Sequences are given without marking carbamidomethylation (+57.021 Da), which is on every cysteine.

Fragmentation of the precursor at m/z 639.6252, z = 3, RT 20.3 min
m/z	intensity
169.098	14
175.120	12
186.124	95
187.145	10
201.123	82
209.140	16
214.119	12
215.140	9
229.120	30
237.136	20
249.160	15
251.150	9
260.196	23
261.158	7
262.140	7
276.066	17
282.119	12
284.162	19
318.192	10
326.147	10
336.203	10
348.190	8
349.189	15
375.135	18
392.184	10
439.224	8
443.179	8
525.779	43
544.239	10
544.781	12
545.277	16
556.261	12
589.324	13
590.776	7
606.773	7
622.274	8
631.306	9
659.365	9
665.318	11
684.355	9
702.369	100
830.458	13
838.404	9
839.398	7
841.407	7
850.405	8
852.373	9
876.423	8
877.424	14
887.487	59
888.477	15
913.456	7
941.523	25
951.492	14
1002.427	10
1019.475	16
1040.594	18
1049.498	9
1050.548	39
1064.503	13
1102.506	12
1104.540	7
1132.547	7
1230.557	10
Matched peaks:
m/z 261.158: y2
m/z 348.190: y3
m/z 589.324: y6
m/z 841.407: y8
m/z 1102.506: y10
m/z 1230.557: y11
m/z 665.318: y12++
m/z 852.373: y15++
m/z 214.119: b2
m/z 606.773: y11-H2O++
m/z 186.124: a2
Best hit: NVCDVVQTCHDAGISNK - 0.99
Modified residues: only the fixed ones
Formula: C76H125N25O29S2
Precursor mass error: +1.1 ppm
Explained intensity: 17%
Bond coverage: 8 of 16
Neutral mass: 1915.854 Da
Further peaks fit a co-eluting peptide: DLYGKPSEELK/2 at m/z 639.84, with b2 229.120, y2 260.196, b3 392.184, y6 702.369, y8 887.487, b9 1019.475, y9 1050.548

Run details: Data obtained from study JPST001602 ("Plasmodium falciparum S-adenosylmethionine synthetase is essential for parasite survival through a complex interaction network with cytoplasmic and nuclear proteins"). Sample conditions: organism: Plasmodium falciparum; strain: NF54; extract: streptavidin pull-down of biotinylated proteins; method: nanoLC-MS/MS Orbitrap Exploris 480 DDA positive mode. Digested with trypsin. Fragment ions were generated by HCD.